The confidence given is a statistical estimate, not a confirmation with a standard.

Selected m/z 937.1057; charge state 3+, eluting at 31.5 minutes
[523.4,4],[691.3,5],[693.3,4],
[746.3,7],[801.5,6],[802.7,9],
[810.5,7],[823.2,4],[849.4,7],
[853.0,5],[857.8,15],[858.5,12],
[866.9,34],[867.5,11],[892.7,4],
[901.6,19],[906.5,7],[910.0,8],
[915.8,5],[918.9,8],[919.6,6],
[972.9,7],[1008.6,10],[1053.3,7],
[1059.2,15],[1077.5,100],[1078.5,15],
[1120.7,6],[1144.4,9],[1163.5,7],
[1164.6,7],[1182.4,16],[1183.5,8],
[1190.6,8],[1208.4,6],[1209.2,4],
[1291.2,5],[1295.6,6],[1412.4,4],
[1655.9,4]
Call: AQEIKPDLITM[Oxidation]DM[Oxidation]TLPDGDGIEC[Carbamidomethyl]SK [90%]
Elemental formula: C116H193N29O45S3 | Monoisotopic mass: 2808.2867 Da | Explained intensity: 59% | Bond coverage: 8 of 24 | Order not shown by the fragments: A1-K5, P6-I9, T10-T14, G18-D19, G20-I21, E22-K25
Interpreted peaks: 523.4: y4, 693.3: y6, 801.5: b14-H2O^2, 810.5: b14^2, 866.9: b15^2, 901.6: y16^2, 906.5: b16-H2O^2, 915.8: b16^2, 972.9: b17^2, 1008.6: b9, 1059.2: b19^2, 1077.5: y10, 1078.5: y10 13C, 1120.7: y20^2, 1144.4: b21^2, 1190.6: y11

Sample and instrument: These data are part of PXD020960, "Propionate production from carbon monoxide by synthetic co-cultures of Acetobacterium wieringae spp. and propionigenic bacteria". The study covers Acetobacterium wieringae and Anaerotignum neopropionicum DSM 3847. Sample conditions: strain: Acetobacterium wieringae strain JM + Anaerotignum neopropionicum DSM 3847; material: cell pellet; treatment: carbon monoxide with 20 mM acetate; medium: basal medium with 1 mM formate, 0.1 g/L yeast extract, 20 mM acetate, CO/N2/CO2 (50:30:20) headspace; time: day 15; extract: SDS lysate, in-gel trypsin digest; fraction: gel slice 3. Digestion protease: trypsin. Instrument: LTQ Orbitrap (fragmentation by CID). Fragments were measured at unit resolution, so match them within 0.5 m/z.